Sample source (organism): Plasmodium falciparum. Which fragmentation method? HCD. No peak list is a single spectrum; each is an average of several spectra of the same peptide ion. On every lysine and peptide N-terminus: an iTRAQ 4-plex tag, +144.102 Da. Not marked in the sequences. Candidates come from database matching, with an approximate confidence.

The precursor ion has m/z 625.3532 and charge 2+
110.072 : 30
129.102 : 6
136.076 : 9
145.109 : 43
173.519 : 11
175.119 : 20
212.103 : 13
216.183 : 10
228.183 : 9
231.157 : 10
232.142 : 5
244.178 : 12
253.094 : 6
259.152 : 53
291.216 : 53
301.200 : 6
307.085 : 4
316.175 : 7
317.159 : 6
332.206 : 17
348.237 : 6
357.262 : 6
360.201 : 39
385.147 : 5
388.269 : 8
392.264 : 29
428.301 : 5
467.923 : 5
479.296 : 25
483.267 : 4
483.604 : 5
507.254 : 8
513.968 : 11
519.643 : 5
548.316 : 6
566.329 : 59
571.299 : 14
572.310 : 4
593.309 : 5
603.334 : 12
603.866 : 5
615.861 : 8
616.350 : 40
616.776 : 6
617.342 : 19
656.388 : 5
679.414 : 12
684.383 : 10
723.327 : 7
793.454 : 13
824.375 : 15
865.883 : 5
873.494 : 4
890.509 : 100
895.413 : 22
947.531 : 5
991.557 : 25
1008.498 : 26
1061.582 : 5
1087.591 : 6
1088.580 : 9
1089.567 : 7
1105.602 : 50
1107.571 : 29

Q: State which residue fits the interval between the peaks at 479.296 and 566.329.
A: The distance between the peaks is 87.033, which fits the residue mass of serine (S), 87.032.

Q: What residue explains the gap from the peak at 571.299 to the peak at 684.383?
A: The step is 113.084; leucine or isoleucine (L/I) has residue mass 113.084 and matches it.

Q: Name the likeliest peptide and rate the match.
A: NTPNISSTK
Reliability: confident
Not ruled out: nothing close

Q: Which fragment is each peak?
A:
291.216  y1
392.264  y2
479.296  y3
566.329  y4
679.414  y5
793.454  y6
890.509  y7
991.557  y8
259.152  b1
360.201  b2
571.299  b4
684.383  b5
548.316  y4-H2O
231.157  a1
332.206  a2
656.388  a5
616.350  precursor-H2O²⁺
212.103  internal PN
145.109  cleaved tag
572.310  b4 iso1

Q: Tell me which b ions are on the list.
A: b1, b2, b4 and b5.